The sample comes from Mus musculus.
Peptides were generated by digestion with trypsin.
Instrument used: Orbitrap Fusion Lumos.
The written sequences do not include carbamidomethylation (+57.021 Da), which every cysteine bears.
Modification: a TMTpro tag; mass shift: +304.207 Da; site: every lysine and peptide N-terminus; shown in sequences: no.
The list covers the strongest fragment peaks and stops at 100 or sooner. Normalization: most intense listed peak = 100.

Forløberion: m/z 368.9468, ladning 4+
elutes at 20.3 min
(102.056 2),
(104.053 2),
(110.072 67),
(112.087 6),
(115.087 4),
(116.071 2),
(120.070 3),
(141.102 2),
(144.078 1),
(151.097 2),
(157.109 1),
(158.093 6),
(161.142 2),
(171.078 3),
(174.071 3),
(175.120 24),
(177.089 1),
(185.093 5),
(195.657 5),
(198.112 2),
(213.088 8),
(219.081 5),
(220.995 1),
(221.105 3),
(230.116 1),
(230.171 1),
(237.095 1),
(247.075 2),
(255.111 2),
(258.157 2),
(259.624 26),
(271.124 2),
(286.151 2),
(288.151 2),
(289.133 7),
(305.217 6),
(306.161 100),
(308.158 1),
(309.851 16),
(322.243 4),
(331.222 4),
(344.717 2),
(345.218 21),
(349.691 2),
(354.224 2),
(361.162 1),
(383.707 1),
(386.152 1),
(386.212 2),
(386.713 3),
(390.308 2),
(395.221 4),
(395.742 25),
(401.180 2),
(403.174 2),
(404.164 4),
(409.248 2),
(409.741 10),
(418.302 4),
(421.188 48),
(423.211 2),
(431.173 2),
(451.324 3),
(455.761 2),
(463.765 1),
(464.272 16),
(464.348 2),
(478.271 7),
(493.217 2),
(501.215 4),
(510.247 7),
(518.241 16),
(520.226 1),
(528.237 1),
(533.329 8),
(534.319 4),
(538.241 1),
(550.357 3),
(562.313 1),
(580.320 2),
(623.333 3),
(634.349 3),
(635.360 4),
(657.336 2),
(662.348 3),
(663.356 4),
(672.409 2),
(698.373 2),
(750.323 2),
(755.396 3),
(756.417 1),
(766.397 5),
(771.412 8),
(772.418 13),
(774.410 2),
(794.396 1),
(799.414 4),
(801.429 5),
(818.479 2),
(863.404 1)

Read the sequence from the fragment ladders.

The uncharged mass of the precursor at m/z 368.9468 (4+) is 1471.758 Da.

y series (read from the C-terminus; start 19.018, water plus a proton):
y1 175.120: +156.102 = R
y2 306.161: +131.041 = M
y3 421.188: +115.027 = D
y4 518.241: +97.053 = P
Step from the final y ion to the whole peptide (MH+): 954.52 = an open gap

For the b series, read from the N-terminus and start from a proton (1.007):
b1 418.302: +417.295 = L/I with the terminal +304.21
b2 533.329: +115.027 = D
b4 818.479: +285.150 = a gap that fits E + R, or V + W (order open)

From b 818.479, y 518.241 and the neutral mass: 137.05 = H

Putting the steps together: LD<gap 285.150>HPDMR. This is not a full sequence. L stands for leucine or isoleucine, which have the same mass.

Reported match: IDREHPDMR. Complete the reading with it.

RE accounts for the 285.150 gap (calc. 285.144).
Whole peptide: calculated 1471.753 Da, measured 1471.758.

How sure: 99%
Annotation: 175.120 -> y1, 306.161 -> y2, 421.188 -> y3, 518.241 -> y4, 259.624 -> y4++, 528.237 -> y8++, 418.302 -> b1, 533.329 -> b2, 345.218 -> b3++, 818.479 -> b4, 409.741 -> b4++, 478.271 -> b5++, 157.109 -> y1-H2O, 158.093 -> y1-NH3, 288.151 -> y2-H2O, 289.133 -> y2-NH3, 403.174 -> y3-H2O, 404.164 -> y3-NH3, 501.215 -> y4-NH3, 672.409 -> b3-NH3, 390.308 -> a1, 185.093 -> internal PD-CO, 213.088 -> internal PD, 219.081 -> internal DM-CO, 247.075 -> internal DM, 258.157 -> internal RE-CO, 286.151 -> internal RE, 401.180 -> internal DRE, 423.211 -> internal REH, 538.241 -> internal DREH, 102.056 -> immonium E, 104.053 -> immonium M, 110.072 -> immonium H, 112.087 -> immonium R-NH3, 305.217 -> whole tag